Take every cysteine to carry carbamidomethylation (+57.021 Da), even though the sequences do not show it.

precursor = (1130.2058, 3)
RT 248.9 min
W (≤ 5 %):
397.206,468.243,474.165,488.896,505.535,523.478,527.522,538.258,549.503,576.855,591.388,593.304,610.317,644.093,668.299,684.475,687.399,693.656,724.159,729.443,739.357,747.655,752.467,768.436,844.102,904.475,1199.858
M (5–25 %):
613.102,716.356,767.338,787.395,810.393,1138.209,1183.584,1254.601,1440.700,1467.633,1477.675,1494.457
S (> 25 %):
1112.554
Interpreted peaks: 716.356 [y6], 787.395 [y7], 1112.554 [y10], 1183.584 [y11], 1440.700 [y14], 397.206 [b4], 468.243 [b5], 739.357 [b8], 810.393 [b9]
Shortlist:
  EAPVAEAAAPEAAVAEEVNEGEAAPEVAPEVESR, strong, 90%
Modifications: none
Chemical formula: C143H226N38O57
Precursor error: +0.0 ppm
Cleavages seen: 9 of 33
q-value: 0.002
Order not fixed by the main ion series: E1-V4, E6-A8, P10-E20, G21-A23, P25-V27, P29-R34

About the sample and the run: The biological material was derived from Physcomitrium patens. The sample was digested using trypsin. The peptides were measured on LTQ Orbitrap Velos.